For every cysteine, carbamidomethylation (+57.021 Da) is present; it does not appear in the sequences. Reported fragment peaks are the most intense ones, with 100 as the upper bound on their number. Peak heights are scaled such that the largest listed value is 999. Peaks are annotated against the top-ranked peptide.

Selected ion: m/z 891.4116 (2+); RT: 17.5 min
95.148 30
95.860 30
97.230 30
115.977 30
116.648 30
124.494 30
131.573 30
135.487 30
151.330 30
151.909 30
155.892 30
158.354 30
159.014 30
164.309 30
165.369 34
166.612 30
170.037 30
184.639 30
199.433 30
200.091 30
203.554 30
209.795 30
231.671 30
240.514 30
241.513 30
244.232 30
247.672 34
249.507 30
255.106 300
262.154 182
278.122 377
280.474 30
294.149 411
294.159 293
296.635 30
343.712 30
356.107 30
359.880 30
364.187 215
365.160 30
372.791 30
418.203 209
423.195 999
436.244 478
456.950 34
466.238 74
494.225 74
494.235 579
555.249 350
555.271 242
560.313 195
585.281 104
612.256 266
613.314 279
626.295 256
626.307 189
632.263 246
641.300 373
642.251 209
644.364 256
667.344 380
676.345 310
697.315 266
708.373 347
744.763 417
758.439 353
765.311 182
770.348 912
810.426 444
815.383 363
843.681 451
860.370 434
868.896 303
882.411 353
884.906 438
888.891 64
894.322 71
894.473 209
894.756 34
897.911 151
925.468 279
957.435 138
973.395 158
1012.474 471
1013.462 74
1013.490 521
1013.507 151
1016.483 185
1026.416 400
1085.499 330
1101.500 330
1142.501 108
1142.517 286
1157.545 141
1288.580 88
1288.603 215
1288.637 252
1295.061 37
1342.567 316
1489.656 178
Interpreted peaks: {"y3+": 418.203, "y4+": 555.271, "y5+": 626.295, "b6+": 770.348, "y7+": 810.426, "prec-H2O++": 882.411, "y9+": 1012.474, "b9+": 1085.499, "y11+": 1288.603}
Plausible peptides:
- RHEAFESDLAAHQDR (0.95)
Precursor error: -8.7 ppm
Share of listed intensity explained: 18%
Bond coverage: 7 of 14
Protein: Alpha-actinin-3 (ACTN3, Q08043)
Protein positions: 450-464
Species: Homo sapiens
Observed mass: 1780.809 Da
Stretches of unproven order: R1-A4, F5-E6, S7-D8, Q13-R15

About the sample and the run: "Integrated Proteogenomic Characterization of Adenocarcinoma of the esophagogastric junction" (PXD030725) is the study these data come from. The biological material was derived from Homo sapiens. The sample: material: esophagogastric junction tissue. Digestion of the proteins employed trypsin. Note that the instrument was autoflex.